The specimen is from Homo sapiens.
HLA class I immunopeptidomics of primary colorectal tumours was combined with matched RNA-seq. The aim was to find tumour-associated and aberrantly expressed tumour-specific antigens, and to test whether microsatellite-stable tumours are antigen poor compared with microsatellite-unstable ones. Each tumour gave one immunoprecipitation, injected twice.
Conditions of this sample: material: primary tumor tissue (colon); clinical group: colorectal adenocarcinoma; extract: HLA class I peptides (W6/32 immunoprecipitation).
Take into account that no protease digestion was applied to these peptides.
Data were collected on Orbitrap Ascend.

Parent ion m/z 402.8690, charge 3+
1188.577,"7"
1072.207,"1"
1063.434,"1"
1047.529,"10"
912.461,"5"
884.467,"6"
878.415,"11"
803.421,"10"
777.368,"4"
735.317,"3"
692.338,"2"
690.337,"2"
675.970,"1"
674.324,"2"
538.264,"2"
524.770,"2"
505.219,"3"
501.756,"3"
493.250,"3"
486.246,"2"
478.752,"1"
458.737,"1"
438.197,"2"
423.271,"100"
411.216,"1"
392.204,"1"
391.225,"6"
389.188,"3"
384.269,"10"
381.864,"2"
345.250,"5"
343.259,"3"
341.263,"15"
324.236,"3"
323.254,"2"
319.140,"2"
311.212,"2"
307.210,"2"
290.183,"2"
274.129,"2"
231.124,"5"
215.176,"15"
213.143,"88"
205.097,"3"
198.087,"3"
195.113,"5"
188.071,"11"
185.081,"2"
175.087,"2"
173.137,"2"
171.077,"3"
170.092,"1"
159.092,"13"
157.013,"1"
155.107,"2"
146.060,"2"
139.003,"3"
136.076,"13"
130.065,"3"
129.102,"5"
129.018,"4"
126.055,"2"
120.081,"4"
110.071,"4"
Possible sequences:
* QSITSGKHYW (probable)
Formula: C55H79N15O16
Mass error: +1.9 ppm
Cleavages seen: 5 of 9
Protein's organism: Homo sapiens
Neutral mass: 1205.585 Da
Order taken from the database: Q1-I3, G6-K7, H8-Y9
Matched peaks: Imm-H (110.071) | Imm-Y (136.076) | Imm-W (159.092) | b2-H2O (198.087) | y1 (205.097) | y6++ (389.188) | b8-H2O++ (411.216) | b9++ (501.756) | y3 (505.219) | y5 (690.337) | y6 (777.368) | y7 (878.415)